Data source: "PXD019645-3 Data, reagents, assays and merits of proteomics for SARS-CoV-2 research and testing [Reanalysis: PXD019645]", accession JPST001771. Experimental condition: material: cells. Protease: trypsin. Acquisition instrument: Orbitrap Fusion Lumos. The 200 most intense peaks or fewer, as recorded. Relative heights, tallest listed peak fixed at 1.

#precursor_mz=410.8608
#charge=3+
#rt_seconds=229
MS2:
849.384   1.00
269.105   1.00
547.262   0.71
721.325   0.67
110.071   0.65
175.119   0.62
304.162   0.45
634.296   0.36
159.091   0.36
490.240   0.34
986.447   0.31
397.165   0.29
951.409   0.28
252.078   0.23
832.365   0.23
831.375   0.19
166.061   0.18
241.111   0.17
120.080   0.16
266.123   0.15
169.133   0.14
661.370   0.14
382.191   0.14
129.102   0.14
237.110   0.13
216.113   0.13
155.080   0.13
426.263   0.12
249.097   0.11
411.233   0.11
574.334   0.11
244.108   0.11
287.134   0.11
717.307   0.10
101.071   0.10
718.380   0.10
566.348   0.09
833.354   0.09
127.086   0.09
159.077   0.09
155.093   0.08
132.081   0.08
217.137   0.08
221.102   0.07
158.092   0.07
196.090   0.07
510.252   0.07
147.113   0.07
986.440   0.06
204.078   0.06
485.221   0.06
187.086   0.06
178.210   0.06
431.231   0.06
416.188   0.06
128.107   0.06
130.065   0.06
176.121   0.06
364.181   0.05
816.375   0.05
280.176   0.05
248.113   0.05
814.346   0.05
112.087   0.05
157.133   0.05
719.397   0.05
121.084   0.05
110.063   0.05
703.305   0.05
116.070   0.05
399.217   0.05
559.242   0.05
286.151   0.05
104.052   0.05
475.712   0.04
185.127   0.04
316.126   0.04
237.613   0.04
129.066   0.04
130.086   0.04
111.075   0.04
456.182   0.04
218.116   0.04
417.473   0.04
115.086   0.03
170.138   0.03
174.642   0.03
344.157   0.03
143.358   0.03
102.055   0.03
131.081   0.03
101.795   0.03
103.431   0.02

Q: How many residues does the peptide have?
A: The peptide has 10 residues.

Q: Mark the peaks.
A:
  101.071 immonium Q
  102.055 immonium E
  104.052 immonium M
  110.071 immonium H
  111.075 immonium H iso1
  112.087 immonium R-NH3
  158.092 y(1)-NH3
  159.091 immonium W
  175.119 y(1)
  176.121 y(1) iso1
  216.113 internal-GW-CO
  217.137 a(2)
  237.110 y(3)-NH3++
  237.613 y(3)-NH3++ iso1
  241.111 internal-MH-CO
  244.108 internal-GW
  266.123 internal-HQ
  269.105 internal-MH
  286.151 y(2)-H2O
  287.134 y(2)-NH3
  304.162 y(2)
  364.181 b(3)-H2O
  382.191 b(3)
  397.165 internal-MHQ
  416.188 y(7)-H2O++
  490.240 y(3)
  510.252 b(4)
  547.262 y(4)
  559.242 y(9)++
  634.296 y(5)
  721.325 y(6)
  831.375 y(7)-H2O
  832.365 y(7)-NH3
  849.384 y(7)
  986.447 y(8)

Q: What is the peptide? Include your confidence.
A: IMHQSSGWER (prob. 0.99)